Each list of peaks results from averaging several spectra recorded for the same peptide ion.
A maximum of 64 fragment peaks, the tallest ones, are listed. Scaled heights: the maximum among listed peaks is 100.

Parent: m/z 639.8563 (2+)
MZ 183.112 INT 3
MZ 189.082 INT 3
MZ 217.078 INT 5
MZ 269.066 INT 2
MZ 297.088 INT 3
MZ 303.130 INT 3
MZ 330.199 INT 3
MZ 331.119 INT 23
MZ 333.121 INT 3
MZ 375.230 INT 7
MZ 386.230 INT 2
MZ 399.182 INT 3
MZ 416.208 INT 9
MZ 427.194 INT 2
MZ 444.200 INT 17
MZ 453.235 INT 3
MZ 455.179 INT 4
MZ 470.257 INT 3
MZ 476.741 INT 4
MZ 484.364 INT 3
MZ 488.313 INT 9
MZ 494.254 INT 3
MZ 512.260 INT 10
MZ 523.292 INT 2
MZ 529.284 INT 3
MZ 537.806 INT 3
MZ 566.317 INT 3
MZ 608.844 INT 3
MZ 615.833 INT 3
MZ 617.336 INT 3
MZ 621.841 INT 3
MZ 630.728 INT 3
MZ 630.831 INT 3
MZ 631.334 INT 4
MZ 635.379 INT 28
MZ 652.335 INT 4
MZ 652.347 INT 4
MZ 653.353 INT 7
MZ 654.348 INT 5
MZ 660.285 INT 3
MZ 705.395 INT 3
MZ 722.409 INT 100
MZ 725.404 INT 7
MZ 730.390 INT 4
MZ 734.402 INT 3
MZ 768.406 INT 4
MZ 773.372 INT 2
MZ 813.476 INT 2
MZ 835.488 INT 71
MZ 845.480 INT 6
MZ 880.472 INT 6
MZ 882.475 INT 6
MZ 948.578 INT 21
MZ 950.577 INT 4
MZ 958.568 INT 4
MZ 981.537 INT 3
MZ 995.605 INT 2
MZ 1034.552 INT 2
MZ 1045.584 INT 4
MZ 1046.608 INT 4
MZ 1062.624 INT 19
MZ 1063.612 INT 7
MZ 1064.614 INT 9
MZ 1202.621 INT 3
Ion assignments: {"y3 +SLR": 375.230, "y4 +L": 488.313, "y5 +F": 635.379, "y6 +S": 722.409, "y7 +L": 835.488, "y8 +L": 948.578, "y9 +N": 1062.624, "b2 +SE": 217.078, "b3 +N": 331.119, "b4 +L": 444.200, "y6-NH3": 705.395, "y9-NH3": 1045.584, "y9-NH3++": 523.292, "b7-H2O": 773.372, "a2": 189.082, "a3": 303.130, "a4": 416.208, "precursor-H2O++": 630.831, "precursor-NH3++": 631.334, "internal ENLL": 470.257, "y9 isotope": 1063.612, "y9 2nd isotope": 1064.614}
Rank 1: SENLLSFLSLR 99%
Modified residues: none | Matched intensity: 70% | Bond coverage: 7 of 10

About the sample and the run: The analysed material came from Zea mays. Precursor fragmentation: CID.